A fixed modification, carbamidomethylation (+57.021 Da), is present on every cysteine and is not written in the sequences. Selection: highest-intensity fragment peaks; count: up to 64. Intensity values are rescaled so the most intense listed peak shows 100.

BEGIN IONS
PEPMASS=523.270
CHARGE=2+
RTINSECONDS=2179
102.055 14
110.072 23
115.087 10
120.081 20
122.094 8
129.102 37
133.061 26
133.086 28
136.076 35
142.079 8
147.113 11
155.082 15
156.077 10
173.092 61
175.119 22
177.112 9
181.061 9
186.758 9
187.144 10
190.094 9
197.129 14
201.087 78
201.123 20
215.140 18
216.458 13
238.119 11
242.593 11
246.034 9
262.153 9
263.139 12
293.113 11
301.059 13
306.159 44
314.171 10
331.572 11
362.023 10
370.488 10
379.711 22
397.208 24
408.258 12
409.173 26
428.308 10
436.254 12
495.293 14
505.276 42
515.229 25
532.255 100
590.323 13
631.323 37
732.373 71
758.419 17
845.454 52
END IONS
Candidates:
* AELTVPEMR (0.99)
Monoisotopic mass: 1044.5274 Da; Intensity explained: 52%; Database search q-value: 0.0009; Taxon: Mycobacterium tuberculosis
Fragment ions:
y1	175.119
y2	306.159
y4	532.255
y5	631.323
y6	732.373
y7	845.454
b2	201.087
b3	314.171
y4-NH3	515.229
b4-H2O	397.208
a2	173.092
int LT-CO	187.144
int VP	197.129
int TV	201.123
int LT	215.140
E immonium	102.055

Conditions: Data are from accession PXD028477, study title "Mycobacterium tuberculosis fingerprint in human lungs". The study covers Homo sapiens and Mycobacterium tuberculosis H37Rv. Experimental condition: material: exhaled breath condensate; extract: total protein, trypsin digest. Enzyme: trypsin. The mass spectrometer was Q Exactive HF-X.